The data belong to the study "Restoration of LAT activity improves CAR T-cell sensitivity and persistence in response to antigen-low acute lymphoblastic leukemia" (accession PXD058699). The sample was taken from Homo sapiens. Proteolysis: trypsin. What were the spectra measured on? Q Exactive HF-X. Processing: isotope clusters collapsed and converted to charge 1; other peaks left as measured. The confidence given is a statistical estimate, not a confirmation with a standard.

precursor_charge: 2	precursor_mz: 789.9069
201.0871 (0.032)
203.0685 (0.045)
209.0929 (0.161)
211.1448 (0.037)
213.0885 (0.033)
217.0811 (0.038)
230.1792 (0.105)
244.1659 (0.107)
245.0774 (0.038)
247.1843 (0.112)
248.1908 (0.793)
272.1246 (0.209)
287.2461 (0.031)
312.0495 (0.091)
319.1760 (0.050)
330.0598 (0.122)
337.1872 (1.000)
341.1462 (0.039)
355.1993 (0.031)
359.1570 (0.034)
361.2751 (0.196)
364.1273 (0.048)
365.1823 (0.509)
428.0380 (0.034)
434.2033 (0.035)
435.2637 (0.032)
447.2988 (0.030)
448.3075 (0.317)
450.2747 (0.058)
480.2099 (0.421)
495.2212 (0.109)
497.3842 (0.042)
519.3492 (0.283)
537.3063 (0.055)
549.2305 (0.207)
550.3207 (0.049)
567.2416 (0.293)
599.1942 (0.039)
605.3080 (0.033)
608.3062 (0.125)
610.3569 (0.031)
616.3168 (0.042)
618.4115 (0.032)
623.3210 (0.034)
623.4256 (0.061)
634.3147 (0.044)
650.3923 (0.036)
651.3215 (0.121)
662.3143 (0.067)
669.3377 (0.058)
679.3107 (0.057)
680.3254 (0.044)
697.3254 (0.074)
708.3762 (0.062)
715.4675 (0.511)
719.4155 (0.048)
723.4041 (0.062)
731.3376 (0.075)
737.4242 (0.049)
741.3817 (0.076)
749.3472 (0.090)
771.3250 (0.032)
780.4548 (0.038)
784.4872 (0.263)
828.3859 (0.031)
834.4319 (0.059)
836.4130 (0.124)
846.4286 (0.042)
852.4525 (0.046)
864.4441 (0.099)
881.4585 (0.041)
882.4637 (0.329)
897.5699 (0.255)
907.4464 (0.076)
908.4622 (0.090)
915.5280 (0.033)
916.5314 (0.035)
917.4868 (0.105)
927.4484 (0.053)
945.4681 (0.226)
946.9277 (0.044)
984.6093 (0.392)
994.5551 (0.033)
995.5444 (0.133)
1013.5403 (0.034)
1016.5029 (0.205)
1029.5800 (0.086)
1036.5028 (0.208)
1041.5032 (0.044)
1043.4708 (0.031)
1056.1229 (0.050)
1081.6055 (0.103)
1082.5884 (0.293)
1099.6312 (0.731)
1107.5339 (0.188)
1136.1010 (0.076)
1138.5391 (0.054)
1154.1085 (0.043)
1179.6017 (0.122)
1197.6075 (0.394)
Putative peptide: QPGVDSLS[Phospho]PVASLPK[Label:2H(4)] 0.99
Formula: C66H108[2H]4N17O25P
Calculated monoisotopic mass: 1577.8004 Da
Matched intensity: 54%
Cleavages seen: 10 of 14
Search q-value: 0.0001
Protein match: Zinc finger MYM-type protein 2 (ZMYM2, Q9UBW7)
Order taken from the database: Q1-V4, P14-K15
Assigned peaks:
203.0685 → int. DS
209.0929 → b2-NH3
211.1448 → int. LP
230.1792 → y2-H2O
248.1908 → y2
272.1246 → int. GVD
355.1993 → int. PVAS
359.1570 → int. GVDS
361.2751 → y3
364.1273 → int. S[Phospho]PV
365.1823 → b4-NH3
448.3075 → y4
480.2099 → b5-NH3
519.3492 → y5
550.3207 → y11-H3PO4++
567.2416 → b6-NH3
618.4115 → y6
680.3254 → b7-NH3
715.4675 → y7
784.4872 → y8-H3PO4
882.4637 → y8
897.5699 → y9-H3PO4
984.6093 → y10-H3PO4
995.5444 → y9
1082.5884 → y10
1099.6312 → y11-H3PO4
1179.6017 → y11-H2O
1197.6075 → y11